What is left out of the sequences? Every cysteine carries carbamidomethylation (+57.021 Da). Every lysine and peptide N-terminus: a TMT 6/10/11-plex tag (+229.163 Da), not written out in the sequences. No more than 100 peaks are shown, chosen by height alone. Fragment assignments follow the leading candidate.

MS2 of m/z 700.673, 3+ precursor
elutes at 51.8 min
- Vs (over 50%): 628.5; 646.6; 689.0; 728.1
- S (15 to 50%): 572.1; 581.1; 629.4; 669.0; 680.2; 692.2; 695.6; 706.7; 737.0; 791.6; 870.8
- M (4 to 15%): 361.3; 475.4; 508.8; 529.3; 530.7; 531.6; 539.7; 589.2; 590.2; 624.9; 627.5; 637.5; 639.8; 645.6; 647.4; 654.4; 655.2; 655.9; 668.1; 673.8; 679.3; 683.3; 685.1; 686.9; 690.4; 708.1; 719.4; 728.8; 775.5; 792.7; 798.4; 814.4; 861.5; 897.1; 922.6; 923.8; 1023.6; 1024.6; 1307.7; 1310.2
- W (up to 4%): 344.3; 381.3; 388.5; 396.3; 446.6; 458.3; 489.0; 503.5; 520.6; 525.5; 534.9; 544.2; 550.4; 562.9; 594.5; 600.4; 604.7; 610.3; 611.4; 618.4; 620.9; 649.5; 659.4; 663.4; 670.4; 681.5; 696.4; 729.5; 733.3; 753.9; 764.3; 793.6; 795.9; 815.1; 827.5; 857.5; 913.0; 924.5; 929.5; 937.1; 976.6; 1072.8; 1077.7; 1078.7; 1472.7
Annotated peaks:
361.3: y3 +ADR
791.6: y7
922.6: y8 +M
1023.6: y9 +T
562.9: y10²⁺ +T
529.3: b3 +ANN
775.5: b5 +VM(ox)
976.6: b8 +SGG
1077.7: b9 +T
539.7: b9²⁺
870.8: b15²⁺
344.3: y3-NH3
581.1: b10-H2O²⁺
646.6: b11-H2O²⁺
628.5: y6 or b4
655.2: b11²⁺ or y13-NH3²⁺
728.1: b12-H2O²⁺ or y14-H2O²⁺
737.0: y14²⁺ or b12²⁺
792.7: y7 isotope
923.8: y8 isotope
1024.6: y9 isotope
Peptide: ANNVM(ox)SGGTTMYPGIADR
Est. probability: 0.99
Alternative assignments: none close
Elemental formula: C84[13C]4H143N24[15N]O30S2; Matched intensity: 43%; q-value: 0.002; Source protein: Actin, alpha skeletal muscle (Acta1, P68134); Cleavage: one end was not made by the enzyme; Stretches of unproven order: A1-N3, V4-M5, S6-G8, Y12-I15, A16-R18

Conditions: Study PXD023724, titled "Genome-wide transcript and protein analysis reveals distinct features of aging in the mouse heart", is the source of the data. Biological source: Mus musculus. Conditions of this sample: strain: Diversity Outbred; material: heart; mixed in run: 10 mice of ages 6, 12 and 18 months, both sexes. The digesting enzyme was trypsin. Recorded with CID fragmentation (instrument: Orbitrap Fusion). MS2 resolution: low (0.5 m/z tolerance).